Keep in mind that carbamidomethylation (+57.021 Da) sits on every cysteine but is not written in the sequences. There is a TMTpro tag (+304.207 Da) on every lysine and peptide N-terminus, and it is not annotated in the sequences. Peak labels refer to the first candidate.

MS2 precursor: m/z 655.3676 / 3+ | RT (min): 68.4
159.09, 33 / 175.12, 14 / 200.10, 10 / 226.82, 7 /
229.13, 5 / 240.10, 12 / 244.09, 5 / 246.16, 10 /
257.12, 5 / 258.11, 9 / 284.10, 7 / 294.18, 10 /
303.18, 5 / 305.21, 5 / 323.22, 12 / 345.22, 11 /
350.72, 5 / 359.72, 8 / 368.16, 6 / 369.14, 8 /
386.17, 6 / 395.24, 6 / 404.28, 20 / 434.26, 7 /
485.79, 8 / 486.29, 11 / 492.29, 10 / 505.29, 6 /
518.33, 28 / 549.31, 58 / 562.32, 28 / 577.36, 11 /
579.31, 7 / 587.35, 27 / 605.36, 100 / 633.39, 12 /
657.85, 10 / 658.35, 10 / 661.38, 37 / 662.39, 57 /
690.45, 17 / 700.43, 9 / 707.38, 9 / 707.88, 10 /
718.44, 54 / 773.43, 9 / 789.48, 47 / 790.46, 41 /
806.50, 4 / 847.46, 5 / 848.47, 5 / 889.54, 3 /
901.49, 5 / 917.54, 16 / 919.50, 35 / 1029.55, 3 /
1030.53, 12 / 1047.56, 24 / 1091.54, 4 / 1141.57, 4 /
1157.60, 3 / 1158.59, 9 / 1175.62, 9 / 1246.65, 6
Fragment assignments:
y1+ 175.12
internal AQ 200.10
y2-NH3+ 229.13
internal QE-H2O 240.10
y2+ 246.16
internal QQ 257.12
internal QE 258.11
tag ion 305.21
y3+ 345.22
internal QQE-H2O 368.16
internal QQE 386.17
b1+ 404.28
y4+ 492.29
b2+ 518.33
y5+ 549.31
a3+ 577.36
y10-H2O++ 579.31
b3-H2O+ 587.35
b3+ 605.36
y6+ 662.39
a4+ 690.45
b4-H2O+ 700.43
b4+ 718.44
y7-NH3+ 773.43
b5+ 789.48
y7+ 790.46
a6+ 889.54
y8-H2O+ 901.49
b6+ 917.54
y8+ 919.50
y9-H2O+ 1029.55
y9-NH3+ 1030.53
y9+ 1047.56
y10-NH3+ 1158.59
y10+ 1175.62
y11+ 1246.65
Peptide candidates: {"VNSLAQQEQLGFVAR": "99%"}
Modified residues: only the fixed ones
Precursor mass error: -0.1 ppm
Explained intensity: 72%
Cleavages seen: 14 of 14
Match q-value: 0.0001
Measured neutral mass: 1963.081 Da

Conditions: Digestion protease: trypsin. Spectra were acquired on Orbitrap Fusion Lumos.